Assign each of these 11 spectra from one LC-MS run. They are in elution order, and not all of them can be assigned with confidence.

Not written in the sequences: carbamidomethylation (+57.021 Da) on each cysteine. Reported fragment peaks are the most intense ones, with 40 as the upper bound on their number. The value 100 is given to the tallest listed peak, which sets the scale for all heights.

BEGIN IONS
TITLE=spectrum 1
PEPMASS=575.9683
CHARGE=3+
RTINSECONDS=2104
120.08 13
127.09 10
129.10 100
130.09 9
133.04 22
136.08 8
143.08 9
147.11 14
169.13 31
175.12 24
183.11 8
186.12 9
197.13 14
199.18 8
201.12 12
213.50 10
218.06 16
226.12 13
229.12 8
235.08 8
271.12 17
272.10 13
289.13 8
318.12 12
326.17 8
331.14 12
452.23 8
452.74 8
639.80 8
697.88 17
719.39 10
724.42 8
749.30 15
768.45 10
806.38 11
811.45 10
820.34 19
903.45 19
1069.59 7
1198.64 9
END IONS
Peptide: CKPVEGMLSHQLK(carb)R (prob. 25%)
Neutral mass: 1724.883 Da
Labelled peaks: 175.12 -> y1, 133.04 -> a1, 271.12 -> b2-H2O, 272.10 -> b2-NH3, 811.45 -> y6, 719.39 -> y12 2+, 289.13 -> b2, 724.42 -> y5

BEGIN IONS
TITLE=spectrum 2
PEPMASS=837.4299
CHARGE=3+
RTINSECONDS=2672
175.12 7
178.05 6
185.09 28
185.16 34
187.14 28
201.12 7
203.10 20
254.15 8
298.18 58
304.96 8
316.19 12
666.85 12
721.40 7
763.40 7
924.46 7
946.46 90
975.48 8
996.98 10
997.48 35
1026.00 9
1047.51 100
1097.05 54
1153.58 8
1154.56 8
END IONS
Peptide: TTIVTTPTMTETRTETVTQSPGR via the M+2 peak (prob. 90%)
Theoretical neutral mass: 2507.2537 Da; Organism: Dreissena polymorpha; Neutral mass: 2509.268 Da (M+2 peak)
Labelled peaks: 1047.51 -> y19 2+, 946.46 -> y17 2+, 298.18 -> b3-H2O, 1097.05 -> y20 2+, 997.48 -> y18 2+ iso1, 185.09 -> b2-H2O, 203.10 -> b2, 316.19 -> b3, 666.85 -> y12 2+, 996.98 -> y18 2+, 1153.58 -> y21 2+, 175.12 -> y1, 201.12 -> internal-VT

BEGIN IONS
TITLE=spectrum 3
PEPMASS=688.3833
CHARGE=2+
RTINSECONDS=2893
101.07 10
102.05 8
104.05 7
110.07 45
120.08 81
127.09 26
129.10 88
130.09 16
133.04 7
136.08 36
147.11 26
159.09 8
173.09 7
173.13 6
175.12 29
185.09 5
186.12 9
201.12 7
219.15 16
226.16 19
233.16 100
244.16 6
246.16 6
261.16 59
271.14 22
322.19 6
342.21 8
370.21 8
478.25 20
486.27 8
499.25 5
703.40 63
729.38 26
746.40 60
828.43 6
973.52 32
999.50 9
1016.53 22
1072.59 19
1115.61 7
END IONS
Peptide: LFVGNVPK(carb)TETK (prob. 40%)
Neutral mass: 1374.752 Da
Labelled peaks: 233.16 -> a2, 129.10 -> y1-H2O, 120.08 -> immonium F, 746.40 -> y6, 261.16 -> b2, 147.11 -> y1, 729.38 -> y6-NH3, 271.14 -> internal-VGN, 1016.53 -> y9, 478.25 -> y4, 130.09 -> y1-NH3, 999.50 -> y9-NH3, 102.05 -> immonium E, 342.21 -> b3-H2O, 370.21 -> internal-PK(carb)T, 1115.61 -> y10, 828.43 -> y7-NH3, 499.25 -> internal-PK(carb)TE

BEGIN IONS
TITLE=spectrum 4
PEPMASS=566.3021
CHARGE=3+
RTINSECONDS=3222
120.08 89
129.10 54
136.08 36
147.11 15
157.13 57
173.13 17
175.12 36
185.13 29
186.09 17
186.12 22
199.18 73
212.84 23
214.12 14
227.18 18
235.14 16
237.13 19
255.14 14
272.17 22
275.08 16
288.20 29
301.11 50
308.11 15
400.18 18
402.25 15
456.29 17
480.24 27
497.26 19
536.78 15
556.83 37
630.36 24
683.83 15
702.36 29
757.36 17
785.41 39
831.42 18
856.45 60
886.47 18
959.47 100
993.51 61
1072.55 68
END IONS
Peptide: HVNMLDGVTVNVAAGAK via the M+1 peak (prob. 35%) or MATLEVTGRRFYPR (prob. 5%)
Another sequence also explains some of the peaks.
Neutral mass: 1695.884 Da (M+1 peak)
Labelled peaks under the best match: 129.10 -> y1-H2O, 702.36 -> b14-H2O 2+, 630.36 -> y7, 147.11 -> y1

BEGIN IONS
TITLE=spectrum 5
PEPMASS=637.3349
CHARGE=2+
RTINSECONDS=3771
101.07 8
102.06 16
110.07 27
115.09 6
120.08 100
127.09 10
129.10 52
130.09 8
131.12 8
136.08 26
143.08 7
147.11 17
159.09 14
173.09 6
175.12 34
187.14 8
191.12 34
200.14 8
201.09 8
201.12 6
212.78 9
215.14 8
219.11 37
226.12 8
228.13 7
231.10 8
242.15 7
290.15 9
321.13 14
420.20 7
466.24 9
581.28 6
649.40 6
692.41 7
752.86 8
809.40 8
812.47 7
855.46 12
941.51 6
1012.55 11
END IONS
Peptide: FAAEYFNK(carb)LK (prob. 75%) or (carb)-FAAEYFNKLK (prob. 5%)
These differ only in where the modification sits.
Neutral mass: 1272.655 Da
Labelled peaks under the best match: 120.08 -> immonium F, 129.10 -> y1-H2O, 219.11 -> b2, 191.12 -> a2, 136.08 -> immonium Y, 147.11 -> y1, 102.06 -> immonium E, 855.46 -> y6, 290.15 -> b3, 201.09 -> internal-AE, 130.09 -> y1-NH3, 692.41 -> y5, 143.08 -> internal-AA, 173.09 -> internal-AE-CO, 115.09 -> internal-AA-CO

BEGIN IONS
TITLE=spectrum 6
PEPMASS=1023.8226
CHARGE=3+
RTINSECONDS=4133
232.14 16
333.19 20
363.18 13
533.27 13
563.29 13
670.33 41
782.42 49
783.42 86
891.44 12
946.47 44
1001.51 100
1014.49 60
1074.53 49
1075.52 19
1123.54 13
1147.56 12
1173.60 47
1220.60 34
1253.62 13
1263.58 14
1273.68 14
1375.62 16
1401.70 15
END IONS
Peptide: LSPQHPYPAATDDCLEVVQYLHAEASR via the M+2 peak (prob. 90%)
Theoretical neutral mass: 3066.4505 Da; Organism: Dreissena polymorpha; Neutral mass: 3068.446 Da (M+2 peak)
Labelled peaks: 783.42 -> y7, 1074.53 -> y9, 1173.60 -> y10, 946.47 -> y8, 670.33 -> y6, 333.19 -> y3, 1375.62 -> b13-H2O, 1401.70 -> y12, 363.18 -> internal-PQH, 563.29 -> b5, 533.27 -> y5

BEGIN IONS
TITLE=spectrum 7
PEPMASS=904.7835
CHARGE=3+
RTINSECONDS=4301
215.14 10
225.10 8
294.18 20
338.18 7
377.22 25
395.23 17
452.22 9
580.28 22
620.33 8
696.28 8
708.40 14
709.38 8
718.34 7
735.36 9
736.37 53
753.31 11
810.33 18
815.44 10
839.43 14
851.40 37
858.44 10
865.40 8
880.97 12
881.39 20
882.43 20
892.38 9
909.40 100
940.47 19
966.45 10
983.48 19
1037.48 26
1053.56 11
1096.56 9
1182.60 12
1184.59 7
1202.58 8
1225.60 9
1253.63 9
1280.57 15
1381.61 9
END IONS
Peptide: GVHCNGAGGVPPVTLAEITFDAGSSK(carb)K (prob. 35%)
Neutral mass: 2711.329 Da
Labelled peaks: 909.40 -> b10, 294.18 -> internal-VPP, 882.43 -> y8, 983.48 -> y9, 810.33 -> b9, 395.23 -> internal-PPVT, 753.31 -> b8, 966.45 -> y9-NH3, 1096.56 -> y10, 735.36 -> y7, 892.38 -> b10-NH3, 1225.60 -> y11, 620.33 -> y6, 1202.58 -> b13, 865.40 -> y8-NH3, 696.28 -> b7, 718.34 -> y7-NH3

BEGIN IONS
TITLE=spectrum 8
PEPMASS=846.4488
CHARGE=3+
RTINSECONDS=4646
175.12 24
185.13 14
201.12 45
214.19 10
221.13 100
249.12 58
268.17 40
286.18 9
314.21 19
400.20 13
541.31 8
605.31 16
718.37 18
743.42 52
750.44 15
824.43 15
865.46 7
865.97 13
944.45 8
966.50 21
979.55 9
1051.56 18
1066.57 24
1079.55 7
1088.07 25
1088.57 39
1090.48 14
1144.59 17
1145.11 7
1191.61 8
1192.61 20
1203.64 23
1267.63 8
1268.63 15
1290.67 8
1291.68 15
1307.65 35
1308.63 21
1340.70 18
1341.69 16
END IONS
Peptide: TFLGSVSDYIIHHSHVPVLVCR via the M+1 peak (prob. 90%)
Theoretical neutral mass: 2535.3056 Da; Organism: Dreissena polymorpha; Neutral mass: 2536.325 Da (M+1 peak)
Labelled peaks: 221.13 -> a2, 249.12 -> b2, 743.42 -> y6, 1088.57 -> y19 2+ iso1, 1088.07 -> y19 2+, 175.12 -> y1, 1066.57 -> y9, 1203.64 -> y10, 966.50 -> y16 2+, 1340.70 -> y11, 1144.59 -> y20 2+, 865.97 -> y14 2+ iso1, 979.55 -> y8, 865.46 -> y14 2+, 1079.55 -> y19-NH3 2+

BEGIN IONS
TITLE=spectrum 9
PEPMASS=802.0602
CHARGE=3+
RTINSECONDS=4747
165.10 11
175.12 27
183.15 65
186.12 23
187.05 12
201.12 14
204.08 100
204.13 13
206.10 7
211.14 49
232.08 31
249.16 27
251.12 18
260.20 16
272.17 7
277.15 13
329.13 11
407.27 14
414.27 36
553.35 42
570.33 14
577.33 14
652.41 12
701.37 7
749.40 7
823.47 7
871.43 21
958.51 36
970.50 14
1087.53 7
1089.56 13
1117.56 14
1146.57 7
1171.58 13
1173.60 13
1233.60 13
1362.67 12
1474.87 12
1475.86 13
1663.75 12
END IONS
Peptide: CAPIIGKWDESGMGVTMYFIK via the M+1 peak (prob. 99%)
Theoretical neutral mass: 2402.1473 Da; Organism: Dreissena polymorpha; Neutral mass: 2403.159 Da (M+1 peak)
Labelled peaks: 204.08 -> a2, 958.51 -> y8, 232.08 -> b2, 260.20 -> y2, 570.33 -> y4, 407.27 -> y3, 1089.56 -> y9, 1233.60 -> y11, 204.13 -> y3 2+, 277.15 -> y4-NH3 2+, 1663.75 -> y14, 329.13 -> b3, 1146.57 -> y10, 701.37 -> y5

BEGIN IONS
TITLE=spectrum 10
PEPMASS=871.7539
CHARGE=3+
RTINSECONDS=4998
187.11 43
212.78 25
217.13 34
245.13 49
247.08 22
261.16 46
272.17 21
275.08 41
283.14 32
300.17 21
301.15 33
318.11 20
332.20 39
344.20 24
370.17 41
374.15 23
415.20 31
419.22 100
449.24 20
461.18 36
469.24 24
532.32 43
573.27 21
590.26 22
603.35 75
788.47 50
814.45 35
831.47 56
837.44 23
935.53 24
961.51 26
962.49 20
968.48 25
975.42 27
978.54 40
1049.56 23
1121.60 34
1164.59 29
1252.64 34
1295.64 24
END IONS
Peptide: SVNCVSVNDPFVMDAFGK(carb)ALSAGGK (prob. 90%)
Theoretical neutral mass: 2612.2363 Da; Organism: Dreissena polymorpha; Neutral mass: 2612.240 Da
Labelled peaks: 419.22 -> y5, 603.35 -> y7, 831.47 -> y9, 245.13 -> internal-PF, 261.16 -> y3, 532.32 -> y6, 187.11 -> b2, 275.08 -> internal-NC, 978.54 -> y10, 332.20 -> y4, 461.18 -> b4, 814.45 -> y9-NH3, 217.13 -> internal-PF-CO, 301.15 -> b3, 283.14 -> b3-H2O, 1164.59 -> y12, 975.42 -> b9, 961.51 -> y10-NH3, 1295.64 -> y13, 344.20 -> internal-PFV, 1049.56 -> y11, 374.15 -> internal-VNC, 590.26 -> internal-PFVMD, 247.08 -> internal-MD, 300.17 -> internal-GK(carb)A, 318.11 -> internal-MDA

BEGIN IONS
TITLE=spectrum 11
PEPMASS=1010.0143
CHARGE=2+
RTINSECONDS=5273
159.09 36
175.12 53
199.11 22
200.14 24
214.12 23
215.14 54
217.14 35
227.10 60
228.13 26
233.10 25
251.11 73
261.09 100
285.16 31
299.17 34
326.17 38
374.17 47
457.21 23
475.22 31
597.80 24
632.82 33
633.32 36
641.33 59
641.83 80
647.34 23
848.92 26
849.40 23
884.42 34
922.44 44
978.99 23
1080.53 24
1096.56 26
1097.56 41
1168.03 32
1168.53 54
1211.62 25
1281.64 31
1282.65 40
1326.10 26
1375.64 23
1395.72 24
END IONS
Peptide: ALKNNNNDIVNAIMELTM via the M+1 peak (prob. 35%) or ALKN(deam)NNNDIVNAIMELTM (prob. 5%) or ALKNNNNDIVN(deam)AIMELTM (prob. 5%) or ALKNN(deam)NNDIVNAIMELTM (prob. 5%)
Deamidation and a 13C precursor both add about 1 Da.
Neutral mass: 2018.014 Da (M+1 peak)
Labelled peaks under the best match: 641.83 -> b12 2+ iso1, 251.11 -> y2, 641.33 -> b12 2+, 374.17 -> internal-IME, 922.44 -> y8, 1097.56 -> b10 iso1, 1282.65 -> b12 iso1, 633.32 -> b12-NH3 2+ iso1, 299.17 -> internal-NAI, 884.42 -> b8, 632.82 -> b12-NH3 2+, 475.22 -> y4-H2O, 1281.64 -> b12, 285.16 -> internal-VNA, 1096.56 -> b10, 233.10 -> y2-H2O

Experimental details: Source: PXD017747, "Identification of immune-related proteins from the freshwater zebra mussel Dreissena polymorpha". The sample comes from Dreissena polymorpha. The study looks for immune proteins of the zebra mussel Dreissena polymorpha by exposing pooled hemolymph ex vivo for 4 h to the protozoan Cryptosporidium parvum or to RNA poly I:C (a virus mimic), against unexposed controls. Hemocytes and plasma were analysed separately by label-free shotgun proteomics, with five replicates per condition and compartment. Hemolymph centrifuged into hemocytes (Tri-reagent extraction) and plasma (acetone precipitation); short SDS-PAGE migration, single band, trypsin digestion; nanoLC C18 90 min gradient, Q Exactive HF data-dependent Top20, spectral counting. Protein cleavage by trypsin. The mass spectrometer was Q Exactive HF.